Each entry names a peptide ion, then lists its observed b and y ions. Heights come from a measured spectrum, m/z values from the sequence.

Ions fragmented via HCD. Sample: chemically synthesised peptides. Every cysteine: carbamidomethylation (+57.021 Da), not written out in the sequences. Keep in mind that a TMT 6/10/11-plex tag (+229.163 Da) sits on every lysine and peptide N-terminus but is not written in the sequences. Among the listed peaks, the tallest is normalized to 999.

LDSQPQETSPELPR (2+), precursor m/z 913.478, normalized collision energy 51
175.119|500 [y1]
272.172|330 [y2]
343.254|290 [b1]
385.256|150 [y3]
458.281|999 [b2]
514.298|10 [y4]
545.313|350 [b3]
611.351|80 [y5]
673.372|400 [b4]
698.383|20 [y6]
770.425|20 [b5]
799.431|20 [y7]
898.483|30 [b6]
1027.526|10 [b7]

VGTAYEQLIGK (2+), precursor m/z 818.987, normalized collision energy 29
329.239|559 [b1]
376.276|260 [y1]
386.260|160 [b2]
433.297|999 [y2]
487.308|250 [b3]
546.381|390 [y3]
558.345|340 [b4]
659.465|170 [y4]
721.408|210 [b5]
787.524|280 [y5]
850.451|360 [b6]
916.567|160 [y6]
978.509|290 [b7]
1079.630|210 [y7]
1091.593|350 [b8]
1150.667|190 [y8]
1204.677|490 [b9]
1251.715|80 [y9]
1261.699|130 [b10]
1308.736|500 [y10]

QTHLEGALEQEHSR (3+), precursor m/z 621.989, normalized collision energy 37
175.119|270 [y1]
262.151|140 [y2]
298.671|999 [b3²⁺]
355.213|270 [b4²⁺]
358.229|140 [b1]
399.210|270 [y3]
419.735|270 [b5²⁺]
448.245|739 [b6²⁺]
459.276|450 [b2]
483.764|410 [b7²⁺]
528.253|120 [y4]
540.306|50 [b8²⁺]
596.335|769 [b3]
604.827|50 [b9²⁺]
656.311|310 [y5]
709.419|50 [b4]
785.354|410 [y6]
895.484|60 [b6]
898.438|260 [y7]
966.521|70 [b7]
969.475|150 [y8]
1026.496|390 [y9]
1155.539|290 [y10]
1268.623|60 [y11]

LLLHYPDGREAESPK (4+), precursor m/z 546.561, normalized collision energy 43
237.168|60 [y2²⁺]
343.254|310 [b1]
353.744|110 [b4²⁺]
376.276|190 [y1]
456.338|759 [b2]
473.328|220 [y2]
551.806|509 [y8²⁺]
560.361|100 [y3]
569.422|999 [b3]
609.320|70 [y9²⁺]
657.846|390 [y10²⁺]
689.403|30 [y4]
706.481|70 [b4]
739.378|70 [y11²⁺]
760.440|30 [y5]
889.483|30 [y6]

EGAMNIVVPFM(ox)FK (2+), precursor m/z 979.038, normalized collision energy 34
359.213|394 [b1]
376.276|513 [y1]
416.234|171 [b2]
487.271|473 [b3]
523.344|329 [y2]
618.312|329 [b4]
670.380|66 [y3]
732.355|605 [b5]
817.448|250 [y4]
845.439|697 [b6]
914.501|776 [y5]
944.507|907 [b7]
1013.569|171 [y6]
1043.576|999 [b8]
1112.638|105 [y7]
1225.722|26 [y8]
1287.697|39 [b10]
1339.765|26 [y9]

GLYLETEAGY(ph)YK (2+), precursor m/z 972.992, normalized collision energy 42
287.192|759 [b1]
376.276|589 [y1]
400.276|949 [b2]
539.339|330 [y2]
563.339|999 [b3]
676.423|370 [b4]
782.369|70 [y3]
805.466|380 [b5]
839.390|130 [y4]
906.513|170 [b6]
910.427|140 [y5]
1035.556|170 [b7]
1106.593|60 [b8]
1140.518|80 [y7]
1163.615|100 [b9]